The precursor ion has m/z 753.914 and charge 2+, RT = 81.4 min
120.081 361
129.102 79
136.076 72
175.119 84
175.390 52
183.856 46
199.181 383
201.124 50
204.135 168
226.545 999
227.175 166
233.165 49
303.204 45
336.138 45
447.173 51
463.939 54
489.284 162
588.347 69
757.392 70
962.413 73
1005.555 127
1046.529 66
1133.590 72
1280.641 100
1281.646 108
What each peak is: 204.135 -> y2 +GK, 303.204 -> y3 +V, 489.284 -> y4 +W, 588.347 -> y5 +V, 1133.590 -> y10, 1280.641 -> y11 +F, 227.175 -> b2 +II, 129.102 -> y1-H2O, 199.181 -> a2, 447.173 -> int(SETE), 120.081 -> Imm-F, 1281.646 -> y11 isotope
Potential peptides:
1. IIFSETEVVWVGK (0.99)
Formula: C72H111N15O20 | Explained intensity: 50% | Neutral mass: 1505.813 Da | Order not fixed by the main ion series: S4-V8, G12-K13

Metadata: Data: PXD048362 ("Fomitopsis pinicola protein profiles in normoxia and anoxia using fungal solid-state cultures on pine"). The sample analysed here came from Fomitopsis pinicola. Proteins were subjected to digestion with trypsin. The instrument used was Orbitrap Exploris 480.